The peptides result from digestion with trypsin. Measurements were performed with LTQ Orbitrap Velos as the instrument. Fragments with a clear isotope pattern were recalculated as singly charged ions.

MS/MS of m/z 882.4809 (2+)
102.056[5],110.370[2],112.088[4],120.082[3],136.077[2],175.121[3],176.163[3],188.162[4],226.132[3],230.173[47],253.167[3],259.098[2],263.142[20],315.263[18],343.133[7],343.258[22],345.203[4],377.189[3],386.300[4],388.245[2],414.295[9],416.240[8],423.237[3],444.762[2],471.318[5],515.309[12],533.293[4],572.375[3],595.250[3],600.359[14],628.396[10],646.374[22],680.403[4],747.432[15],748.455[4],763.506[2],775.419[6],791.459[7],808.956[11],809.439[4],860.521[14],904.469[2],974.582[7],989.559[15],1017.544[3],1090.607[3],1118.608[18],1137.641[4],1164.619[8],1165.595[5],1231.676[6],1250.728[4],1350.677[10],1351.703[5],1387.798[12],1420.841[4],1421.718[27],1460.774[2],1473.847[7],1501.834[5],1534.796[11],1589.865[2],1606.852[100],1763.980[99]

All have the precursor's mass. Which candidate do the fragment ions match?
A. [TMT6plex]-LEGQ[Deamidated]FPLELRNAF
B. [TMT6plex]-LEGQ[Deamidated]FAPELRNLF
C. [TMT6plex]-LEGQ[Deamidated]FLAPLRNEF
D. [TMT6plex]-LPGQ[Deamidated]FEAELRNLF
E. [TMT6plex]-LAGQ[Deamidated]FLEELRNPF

Choice E ([TMT6plex]-LAGQ[Deamidated]FLEELRNPF). The b and y ion matches total 2 for A, 2 for B, 4 for C, 2 for D and 21 for E.

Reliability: high, 99%
Marked peaks:
102.056 → E immonium
112.088 → R-NH3 immonium
120.082 → F immonium
230.173 → whole tag
263.142 → y2+
315.263 → a1+
343.258 → b1+
377.189 → y3+
386.300 → a2+
414.295 → b2+
471.318 → b3+
533.293 → y4+
600.359 → b4+
646.374 → y5+
747.432 → b5+
775.419 → y6+
860.521 → b6+
904.469 → y7+
989.559 → b7+
1017.544 → y8+
1090.607 → a8+
1118.608 → b8+
1164.619 → y9+
1231.676 → b9+
1350.677 → y11+
1387.798 → b10+
1421.718 → y12+
1473.847 → a11+
1501.834 → b11+
1763.980 → prec+